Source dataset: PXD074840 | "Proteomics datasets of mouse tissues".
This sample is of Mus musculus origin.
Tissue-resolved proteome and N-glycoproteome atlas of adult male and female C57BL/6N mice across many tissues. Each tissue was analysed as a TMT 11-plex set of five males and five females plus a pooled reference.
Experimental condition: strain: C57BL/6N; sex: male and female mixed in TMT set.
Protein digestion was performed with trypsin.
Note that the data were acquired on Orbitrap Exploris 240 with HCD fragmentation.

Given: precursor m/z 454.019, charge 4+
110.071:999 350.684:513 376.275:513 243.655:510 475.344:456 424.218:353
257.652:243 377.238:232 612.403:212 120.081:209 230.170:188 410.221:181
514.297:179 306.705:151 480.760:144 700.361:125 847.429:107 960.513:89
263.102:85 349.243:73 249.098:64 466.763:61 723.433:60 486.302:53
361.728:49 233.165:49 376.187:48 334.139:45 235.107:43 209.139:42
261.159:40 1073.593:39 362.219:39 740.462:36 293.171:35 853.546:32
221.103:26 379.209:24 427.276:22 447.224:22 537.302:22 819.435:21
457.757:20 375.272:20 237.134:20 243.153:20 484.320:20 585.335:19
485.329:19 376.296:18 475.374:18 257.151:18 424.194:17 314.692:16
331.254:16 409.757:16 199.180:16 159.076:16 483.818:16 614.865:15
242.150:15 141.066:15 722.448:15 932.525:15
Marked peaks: 376.275 -> y1, 475.344 -> y2, 612.403 -> y3, 306.705 -> y3(2+), 740.462 -> y4, 853.546 -> y5, 427.276 -> y5(2+), 483.818 -> y6(2+), 614.865 -> y8(2+), 377.238 -> b1, 514.297 -> b2, 257.652 -> b2(2+), 585.335 -> b3, 293.171 -> b3(2+), 700.361 -> b4, 350.684 -> b4(2+), 847.429 -> b5, 424.218 -> b5(2+), 960.513 -> b6, 480.760 -> b6(2+), 1073.593 -> b7, 537.302 -> b7(2+), 722.448 -> y4-H2O, 723.433 -> y4-NH3, 362.219 -> y4-NH3(2+), 349.243 -> a1, 486.302 -> a2, 819.435 -> a5, 209.139 -> internal-HV-CO, 233.165 -> internal-FL-CO, 235.107 -> internal-DF-CO, 237.134 -> internal-HV, 242.150 -> internal-LQ, 261.159 -> internal-FL, 263.102 -> internal-DF, 334.139 -> internal-ADF, 376.187 -> internal-DFL, 379.209 -> internal-LQH, 447.224 -> internal-ADFL, 110.071 -> immonium H, 120.081 -> immonium F, 230.170 -> cleaved tag
Candidate: [TMT6plex]-FHADFLLQHVK[TMT6plex] (99%)
PTMs: a TMT 6/10/11-plex tag on the N-terminus and a TMT 6/10/11-plex tag on K11; Formula: C81[13C]8H135N19[15N]2O19; Monoisotopic mass: 1812.0452 Da; Protein match: Serine hydrolase BPHL (Bphl, Q8R164); Species: Mus musculus; Observed mass: 1812.047 Da; Residues whose order the peaks leave open: none